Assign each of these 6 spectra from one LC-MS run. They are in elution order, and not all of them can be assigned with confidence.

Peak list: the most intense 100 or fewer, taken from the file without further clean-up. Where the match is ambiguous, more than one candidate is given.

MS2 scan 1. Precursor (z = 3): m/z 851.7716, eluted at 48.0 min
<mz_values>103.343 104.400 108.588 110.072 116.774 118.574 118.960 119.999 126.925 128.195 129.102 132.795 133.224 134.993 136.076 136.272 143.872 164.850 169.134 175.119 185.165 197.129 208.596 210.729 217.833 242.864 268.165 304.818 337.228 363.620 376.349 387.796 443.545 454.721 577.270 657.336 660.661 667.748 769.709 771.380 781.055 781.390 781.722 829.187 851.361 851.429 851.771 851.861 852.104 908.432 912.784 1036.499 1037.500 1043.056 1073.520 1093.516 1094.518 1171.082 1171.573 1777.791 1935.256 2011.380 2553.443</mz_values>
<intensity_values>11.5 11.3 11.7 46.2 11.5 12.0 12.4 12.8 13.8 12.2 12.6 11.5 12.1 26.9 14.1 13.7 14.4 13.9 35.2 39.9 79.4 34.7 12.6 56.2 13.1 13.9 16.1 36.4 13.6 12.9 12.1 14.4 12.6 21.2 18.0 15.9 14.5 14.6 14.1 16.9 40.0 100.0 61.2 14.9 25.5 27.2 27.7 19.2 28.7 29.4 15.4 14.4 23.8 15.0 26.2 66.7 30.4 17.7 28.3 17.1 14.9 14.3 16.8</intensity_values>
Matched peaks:
ion	m/z
y1 +R	175.119
y5	657.336
y6 +N	771.380
y7 +H	908.432
y7 2+	454.721
y9 +GA	1036.499
y10 +G	1093.516
y19 2+	1037.500
y22 2+ +PVA	1171.082
y22 3+	781.055
a2	185.165
prec 3+	851.771
PVA internal	268.165
PVAGHD internal	577.270
imm. H	110.072
imm. Y	136.076
y22 3+ isotope	781.390
y22 3+ 2nd isotope	781.722
prec 3+ isotope	852.104
y10 isotope	1094.518
Top hit: VIPVAGHDSMLLNIGGAHNAYFTR (0.90)
Mods: none; Intensity explained: 48%; Bond coverage: 8 of 23; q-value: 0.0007; Source protein: Glucarate dehydratase-related protein (gudX, Q46915); Precursor neutral mass: 2552.293 Da

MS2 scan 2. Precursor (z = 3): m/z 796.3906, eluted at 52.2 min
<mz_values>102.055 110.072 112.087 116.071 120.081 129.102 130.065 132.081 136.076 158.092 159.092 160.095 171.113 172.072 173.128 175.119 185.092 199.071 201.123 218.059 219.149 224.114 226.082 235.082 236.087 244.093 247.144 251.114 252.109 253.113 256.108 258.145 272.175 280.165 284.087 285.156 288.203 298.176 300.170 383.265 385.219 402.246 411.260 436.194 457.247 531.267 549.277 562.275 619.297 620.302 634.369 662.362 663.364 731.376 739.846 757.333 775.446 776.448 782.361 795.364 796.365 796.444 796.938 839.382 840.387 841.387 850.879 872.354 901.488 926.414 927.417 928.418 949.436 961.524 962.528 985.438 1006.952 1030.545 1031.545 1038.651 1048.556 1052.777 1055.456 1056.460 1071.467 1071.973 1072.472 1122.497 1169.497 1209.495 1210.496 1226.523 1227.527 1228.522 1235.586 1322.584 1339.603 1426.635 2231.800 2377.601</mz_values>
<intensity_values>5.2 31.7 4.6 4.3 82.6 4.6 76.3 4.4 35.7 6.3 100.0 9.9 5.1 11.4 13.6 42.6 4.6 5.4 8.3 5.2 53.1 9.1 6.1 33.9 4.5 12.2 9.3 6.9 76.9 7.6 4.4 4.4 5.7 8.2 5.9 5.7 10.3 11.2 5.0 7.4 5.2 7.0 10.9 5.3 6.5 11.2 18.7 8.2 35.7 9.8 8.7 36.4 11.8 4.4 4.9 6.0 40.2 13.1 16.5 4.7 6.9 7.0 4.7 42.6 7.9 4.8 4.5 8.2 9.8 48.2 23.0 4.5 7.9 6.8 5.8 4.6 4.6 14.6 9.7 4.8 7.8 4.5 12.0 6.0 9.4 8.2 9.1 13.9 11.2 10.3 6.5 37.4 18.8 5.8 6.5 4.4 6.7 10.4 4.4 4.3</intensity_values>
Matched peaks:
ion	m/z
y1 +R	175.119
y2 +I	288.203
y3 +N	402.246
y4 +C(+57.02)	562.275
y5 +G	619.297
y6 +Y	782.361
y7 +G	839.382
y8 +S	926.414
y9 +E	1055.456
y10 +N	1169.497
y11 +G	1226.523
y12 +L	1339.603
y13 +S	1426.635
b2 +NH	252.109
b4 +PS	436.194
b5 +I	549.277
b6 +I	662.362
b7 +I	775.446
b8 +W	961.524
b9 +S	1048.556
b13 2+	731.376
y1-NH3	158.092
y3-NH3	385.219
y11-NH3	1209.495
y12-NH3	1322.584
b2-NH3	235.082
b5-H2O	531.267
b9-H2O	1030.545
a2	224.114
a6	634.369
LG internal	171.113
GN internal	172.072
SI-CO internal	173.128
PS internal	185.092
SI internal	201.123
GC(+57.02) internal	218.059
NE-H2O internal	226.082
NE internal	244.093
SLG internal	258.145
IW-CO internal	272.175
PSI-H2O internal	280.165
LGN internal	285.156
PSI internal	298.176
IW internal	300.170
PSII internal	411.260
imm. E	102.055
imm. H	110.072
imm. R-NH3	112.087
imm. Y	136.076
imm. W	159.092
imm. W isotope	160.095
b2-NH3 isotope	236.087
b2 isotope	253.113
y5 isotope	620.302
b6 isotope	663.364
b7 isotope	776.448
y7 isotope	840.387
y7 2nd isotope	841.387
y8 isotope	927.417
y8 2nd isotope	928.418
b8 isotope	962.528
b9-H2O isotope	1031.545
y9 isotope	1056.460
y11-NH3 isotope	1210.496
y11 isotope	1227.527
y11 2nd isotope	1228.522
Top hit: NHPSIIIWSLGNESGYGC(+57.02)NIR (0.99)
Mods: carbamidomethylation on C18; Intensity explained: 72%; Bond coverage: 18 of 20; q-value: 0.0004; Source protein: Evolved beta-galactosidase subunit alpha (ebgA, P06864); Precursor neutral mass: 2386.150 Da

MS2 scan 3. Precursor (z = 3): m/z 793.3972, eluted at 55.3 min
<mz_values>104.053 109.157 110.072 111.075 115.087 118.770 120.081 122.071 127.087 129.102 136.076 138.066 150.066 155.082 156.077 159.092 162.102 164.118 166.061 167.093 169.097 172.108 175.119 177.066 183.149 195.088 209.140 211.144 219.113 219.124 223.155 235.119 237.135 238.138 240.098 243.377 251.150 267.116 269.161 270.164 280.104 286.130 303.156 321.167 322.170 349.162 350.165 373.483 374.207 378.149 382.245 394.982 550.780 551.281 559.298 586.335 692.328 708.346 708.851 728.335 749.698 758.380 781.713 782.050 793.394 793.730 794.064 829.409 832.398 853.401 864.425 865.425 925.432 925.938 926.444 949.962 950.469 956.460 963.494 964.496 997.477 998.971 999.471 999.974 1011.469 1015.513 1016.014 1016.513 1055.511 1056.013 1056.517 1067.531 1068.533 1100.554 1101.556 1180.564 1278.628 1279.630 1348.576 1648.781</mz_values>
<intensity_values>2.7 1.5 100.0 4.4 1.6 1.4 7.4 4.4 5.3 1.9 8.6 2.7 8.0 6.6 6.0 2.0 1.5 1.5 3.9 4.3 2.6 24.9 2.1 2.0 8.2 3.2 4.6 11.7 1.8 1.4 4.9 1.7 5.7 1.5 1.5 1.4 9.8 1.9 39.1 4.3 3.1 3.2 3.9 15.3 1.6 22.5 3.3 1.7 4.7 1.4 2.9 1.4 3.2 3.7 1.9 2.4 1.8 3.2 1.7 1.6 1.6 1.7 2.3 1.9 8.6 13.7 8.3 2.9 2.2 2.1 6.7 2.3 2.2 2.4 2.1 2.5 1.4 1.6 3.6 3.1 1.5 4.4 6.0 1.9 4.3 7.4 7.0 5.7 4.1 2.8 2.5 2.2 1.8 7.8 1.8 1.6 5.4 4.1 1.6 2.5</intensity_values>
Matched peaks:
ion	m/z
y2 +HL	269.161
y3 +I	382.245
y5 +GF	586.335
y7 +YD	864.425
y8 +V	963.494
y9 +H	1100.554
y9 2+	550.780
y18 2+	1015.513
b2 +GP	155.082
b4 +GH	349.162
b6 +PL	559.298
b8 +YM	853.401
b10 +TG	1011.469
b13 +PAV	1278.628
b14 2+ +H	708.346
b18 2+	925.432
b19 2+ +F	998.971
b20 2+ +I	1055.511
y2-H2O	251.150
a2	127.087
a4	321.167
prec 3+	793.394
GH-CO internal	167.093
PA internal	169.097
PL-CO internal	183.149
GH internal	195.088
VH-CO internal	209.140
PL internal	211.144
HP internal	235.119
VH internal	237.135
PLY internal	374.207
imm. M	104.053
imm. H	110.072
imm. F	120.081
imm. Y	136.076
imm. H isotope	111.075
VH internal isotope	238.138
y2 isotope	270.164
a4 isotope	322.170
b4 isotope	350.165
y9 2+ isotope	551.281
b14 2+ isotope	708.851
prec 3+ isotope	793.730
prec 3+ 2nd isotope	794.064
y7 isotope	865.425
b18 2+ isotope	925.938
b18 2+ 2nd isotope	926.444
y8 isotope	964.496
b19 2+ isotope	999.471
b19 2+ 2nd isotope	999.974
y18 2+ isotope	1016.014
y18 2+ 2nd isotope	1016.513
b20 2+ isotope	1056.013
b20 2+ 2nd isotope	1056.517
y9 isotope	1101.556
b13 isotope	1279.630
Top hit: GPGHPLYMTGPAVHVYDGFIHL (0.99)
Mods: none; Intensity explained: 77%; Bond coverage: 12 of 21; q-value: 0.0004; Source protein: Diaminopimelate epimerase (dapF, P0A6K2); Precursor neutral mass: 2377.170 Da

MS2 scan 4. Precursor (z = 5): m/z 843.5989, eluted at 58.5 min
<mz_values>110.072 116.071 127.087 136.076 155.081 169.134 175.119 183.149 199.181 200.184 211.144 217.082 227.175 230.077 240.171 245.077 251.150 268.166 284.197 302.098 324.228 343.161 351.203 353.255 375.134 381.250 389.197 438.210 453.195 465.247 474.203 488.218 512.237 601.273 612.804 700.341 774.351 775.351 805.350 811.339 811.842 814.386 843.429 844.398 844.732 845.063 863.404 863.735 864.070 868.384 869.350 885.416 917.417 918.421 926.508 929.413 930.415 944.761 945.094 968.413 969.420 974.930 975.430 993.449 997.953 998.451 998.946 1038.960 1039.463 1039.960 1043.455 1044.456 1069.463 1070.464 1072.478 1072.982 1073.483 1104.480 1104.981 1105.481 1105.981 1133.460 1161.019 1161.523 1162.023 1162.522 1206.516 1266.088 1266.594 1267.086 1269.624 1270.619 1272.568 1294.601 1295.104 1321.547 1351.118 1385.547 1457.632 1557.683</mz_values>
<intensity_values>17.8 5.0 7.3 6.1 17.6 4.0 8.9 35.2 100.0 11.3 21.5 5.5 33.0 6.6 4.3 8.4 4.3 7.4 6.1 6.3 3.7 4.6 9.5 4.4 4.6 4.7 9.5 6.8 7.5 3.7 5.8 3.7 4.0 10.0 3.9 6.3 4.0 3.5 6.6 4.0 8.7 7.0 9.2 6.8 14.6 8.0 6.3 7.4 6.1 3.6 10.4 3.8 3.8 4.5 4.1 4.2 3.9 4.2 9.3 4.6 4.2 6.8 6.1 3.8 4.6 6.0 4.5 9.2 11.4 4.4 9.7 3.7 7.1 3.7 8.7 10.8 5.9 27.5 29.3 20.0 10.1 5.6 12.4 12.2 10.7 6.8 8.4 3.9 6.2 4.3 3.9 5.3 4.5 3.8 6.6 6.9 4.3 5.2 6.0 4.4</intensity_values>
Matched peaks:
ion	m/z
y1 +R	175.119
y3 +M(+15.99)M	453.195
y7	869.350
y9 +TY	1133.460
y11 +DH	1385.547
y13 2+ +HV	811.339
y15 2+ +VI	917.417
y16 2+ +D	974.930
y17 2+ +Q	1038.960
y18 2+ +M	1104.480
y19 2+ +I	1161.019
y19 3+	774.351
y21 2+ +PI	1266.088
y22 2+ +G	1294.601
y22 3+	863.404
y24 3+ +DE	944.761
b2 +II	227.175
b3 +G	284.197
b9	926.508
b12 +NDN	1269.624
y3-CH4SO	389.197
y7-CH4SO	805.350
y8-CH4SO	968.413
y9-CH4SO	1069.463
y10-CH4SO	1206.516
y11-CH4SO	1321.547
y13-CH4SO	1557.683
y15-CH4SO 2+	885.416
y18-CH4SO 2+	1072.478
a2	199.181
GP-CO internal	127.087
GP internal	155.081
PI-CO internal	183.149
PI internal	211.144
DE-CO internal	217.082
ND internal	230.077
DE internal	245.077
IH internal	251.150
GPI internal	268.166
DEG internal	302.098
PII internal	324.228
DNL internal	343.161
MQD internal	375.134
GPII internal	381.250
DVIH internal	465.247
MQDV internal	474.203
IMQD internal	488.218
imm. H	110.072
imm. Y	136.076
a2 isotope	200.184
y22 3+ isotope	863.735
y22 3+ 2nd isotope	864.070
y24 3+ isotope	945.094
y8-CH4SO isotope	969.420
y16 2+ isotope	975.430
y17 2+ isotope	1039.463
y17 2+ 2nd isotope	1039.960
y9-CH4SO isotope	1070.464
y18-CH4SO 2+ isotope	1072.982
y18-CH4SO 2+ 2nd isotope	1073.483
y18 2+ isotope	1104.981
y18 2+ 2nd isotope	1105.481
y18 2+ 3rd isotope	1105.981
y19 2+ isotope	1161.523
y19 2+ 2nd isotope	1162.023
y19 2+ 3rd isotope	1162.522
y21 2+ isotope	1266.594
y21 2+ 2nd isotope	1267.086
b12 isotope	1270.619
y22 2+ isotope	1295.104
Top hit: IIGATAHYVNDNLDEGPIIMQDVIHVDHTYTAEDM(+15.99)MR (0.50); alternatively IIGATAHYVNDNLDEGPIIMQDVIHVDHTYTAEDMM(+15.99)R (0.45)
The fragments leave the site open.
Source protein: Formyltetrahydrofolate deformylase (purU, P37051); Precursor neutral mass: 4212.958 Da

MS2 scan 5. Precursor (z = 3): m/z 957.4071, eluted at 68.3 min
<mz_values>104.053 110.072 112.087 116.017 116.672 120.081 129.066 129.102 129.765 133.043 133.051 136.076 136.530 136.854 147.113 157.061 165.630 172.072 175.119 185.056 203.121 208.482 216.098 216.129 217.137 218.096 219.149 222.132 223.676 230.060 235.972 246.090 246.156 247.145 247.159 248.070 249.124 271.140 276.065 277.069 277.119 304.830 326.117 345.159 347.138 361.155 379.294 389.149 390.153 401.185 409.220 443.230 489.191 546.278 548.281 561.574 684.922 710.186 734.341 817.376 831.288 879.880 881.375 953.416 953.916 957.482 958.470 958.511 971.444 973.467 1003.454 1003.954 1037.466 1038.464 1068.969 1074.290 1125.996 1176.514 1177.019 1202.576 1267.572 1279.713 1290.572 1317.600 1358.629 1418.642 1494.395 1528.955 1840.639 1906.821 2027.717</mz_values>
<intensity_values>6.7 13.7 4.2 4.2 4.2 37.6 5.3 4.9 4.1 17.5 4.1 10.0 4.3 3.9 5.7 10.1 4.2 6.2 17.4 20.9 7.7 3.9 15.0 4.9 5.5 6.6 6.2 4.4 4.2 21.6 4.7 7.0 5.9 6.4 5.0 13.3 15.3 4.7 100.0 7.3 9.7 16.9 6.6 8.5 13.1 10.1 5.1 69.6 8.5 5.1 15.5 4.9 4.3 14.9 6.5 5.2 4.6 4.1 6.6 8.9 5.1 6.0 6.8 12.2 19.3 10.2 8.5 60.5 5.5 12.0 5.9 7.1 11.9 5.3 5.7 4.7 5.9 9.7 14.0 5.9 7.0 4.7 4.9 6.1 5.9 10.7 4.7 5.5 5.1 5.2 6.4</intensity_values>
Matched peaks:
ion	m/z
y1 +R	175.119
y2 +A	246.156
y3 +Y	409.220
y4 +H	546.278
y6 +GM	734.341
y7 +M(+15.99)	881.375
y9 +GV	1037.466
y15 2+	879.880
y16 2+ +F	953.416
b2 +C(+57.02)D	276.065
b3 +L	389.149
y7-CH4SO	817.376
y9-CH4SO	973.467
y11-CH4SO	1202.576
y12-CH4SO	1317.600
y13-CH4SO	1418.642
a1	133.043
a2	248.070
a3	361.155
TN internal	216.098
NM-CO internal	218.096
VF-CO internal	219.149
NM internal	246.090
VF internal	247.145
FT internal	249.124
FE internal	277.119
NMV internal	345.159
MTN internal	347.138
GMHY internal	489.191
imm. M	104.053
imm. H	110.072
imm. R-NH3	112.087
imm. F	120.081
imm. Y	136.076
b2 isotope	277.069
b3 isotope	390.153
y16 2+ isotope	953.916
y9 isotope	1038.464
Top hit: C(+57.02)DLMTNMVFEFTDTQGVM(+15.99)GMHYAR (0.90)
Mods: carbamidomethylation on C1 and oxidation on M18; Intensity explained: 58%; Bond coverage: 11 of 23; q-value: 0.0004; Source protein: Glycine--tRNA ligase beta subunit (glyS, P67031); Precursor neutral mass: 2869.199 Da

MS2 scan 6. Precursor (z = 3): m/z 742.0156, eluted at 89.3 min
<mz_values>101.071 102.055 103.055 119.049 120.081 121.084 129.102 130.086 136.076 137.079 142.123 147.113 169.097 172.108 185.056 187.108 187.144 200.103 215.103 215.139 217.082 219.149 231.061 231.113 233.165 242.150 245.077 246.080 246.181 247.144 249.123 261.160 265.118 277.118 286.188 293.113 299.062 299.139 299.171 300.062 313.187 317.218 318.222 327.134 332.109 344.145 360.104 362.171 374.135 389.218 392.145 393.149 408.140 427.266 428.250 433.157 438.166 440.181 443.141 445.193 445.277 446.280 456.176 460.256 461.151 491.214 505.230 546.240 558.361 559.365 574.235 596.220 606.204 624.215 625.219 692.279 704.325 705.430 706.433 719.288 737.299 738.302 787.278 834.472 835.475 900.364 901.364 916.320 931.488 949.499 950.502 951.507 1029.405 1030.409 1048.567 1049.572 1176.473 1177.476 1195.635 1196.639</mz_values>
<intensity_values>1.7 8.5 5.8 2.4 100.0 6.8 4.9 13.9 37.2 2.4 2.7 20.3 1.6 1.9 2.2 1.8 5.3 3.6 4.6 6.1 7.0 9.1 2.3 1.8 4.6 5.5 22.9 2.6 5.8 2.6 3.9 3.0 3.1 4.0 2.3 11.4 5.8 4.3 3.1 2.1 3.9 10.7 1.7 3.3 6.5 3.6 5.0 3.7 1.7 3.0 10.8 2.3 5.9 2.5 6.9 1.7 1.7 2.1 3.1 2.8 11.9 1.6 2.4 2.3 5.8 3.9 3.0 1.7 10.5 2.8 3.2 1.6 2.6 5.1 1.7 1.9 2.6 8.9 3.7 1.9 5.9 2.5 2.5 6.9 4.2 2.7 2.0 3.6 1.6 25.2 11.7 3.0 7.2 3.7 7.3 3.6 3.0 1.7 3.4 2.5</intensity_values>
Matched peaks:
ion	m/z
y1 +K	147.113
y2 +V	246.181
y3 +A	317.218
y4 +Q	445.277
y5 +I	558.361
y6 +F	705.430
y7 +E	834.472
y8 +D	949.499
y9 +V	1048.567
y10 +F	1195.635
y17 3+	704.325
b2 +IT	215.139
b4 +DD	445.193
b5 +E	574.235
b6 +Y	737.299
b7 +Y	900.364
b8 +E	1029.405
b9 +F	1176.473
y1-H2O	129.102
y1-NH3	130.086
y4-H2O	427.266
y4-NH3	428.250
y8-H2O	931.488
b6-H2O	719.288
a2	187.144
a5	546.240
QA-CO internal	172.108
VD-CO internal	187.108
QA internal	200.103
VD internal	215.103
TD internal	217.082
FV-CO internal	219.149
DD internal	231.061
FI-CO internal	233.165
IQ internal	242.150
DE internal	245.077
FV internal	247.144
EF-CO internal	249.123
FI internal	261.160
EY-CO internal	265.118
EF internal	277.118
EY internal	293.113
YY-CO internal	299.139
QAV internal	299.171
IQA internal	313.187
YY internal	327.134
TDD internal	332.109
VDE internal	344.145
DDE internal	360.104
FVD internal	362.171
DEF-H2O internal	374.135
FIQ internal	389.218
DEF internal	392.145
DEY internal	408.140
EYY-H2O internal	438.166
YEF internal	440.181
EYY internal	456.176
FIQA internal	460.256
TDDE internal	461.151
EFVD internal	491.214
DEFI internal	505.230
imm. Q	101.071
imm. E	102.055
imm. F	120.081
imm. Y	136.076
imm. F isotope	121.084
imm. Y isotope	137.079
DE internal isotope	246.080
y3 isotope	318.222
DEF internal isotope	393.149
y4 isotope	446.280
y5 isotope	559.365
y6 isotope	706.433
b6 isotope	738.302
y7 isotope	835.475
b7 isotope	901.364
y8 isotope	950.502
y8 2nd isotope	951.507
b8 isotope	1030.409
y9 isotope	1049.572
b9 isotope	1177.476
y10 isotope	1196.639
Top hit: ITDDEYYEFVDEFIQAVK (0.99)
Mods: none; Intensity explained: 92%; Bond coverage: 16 of 17; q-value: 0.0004; Source protein: NAD-dependent malic enzyme (maeA, Q8XAS9); Precursor neutral mass: 2223.025 Da

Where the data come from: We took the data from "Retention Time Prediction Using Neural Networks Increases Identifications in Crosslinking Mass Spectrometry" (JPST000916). Organism(s): Escherichia coli. Conditions of this sample: strain: K-12 BW25113; material: cell lysate (soluble high molecular weight proteome); treatment: crosslinked with disuccinimidyl suberate; extract: SEC fractions pooled, SCX and hSAX fractionation; fraction: SCX 18, hSAX 10. Digest: trypsin. The peptides were measured on Q Exactive.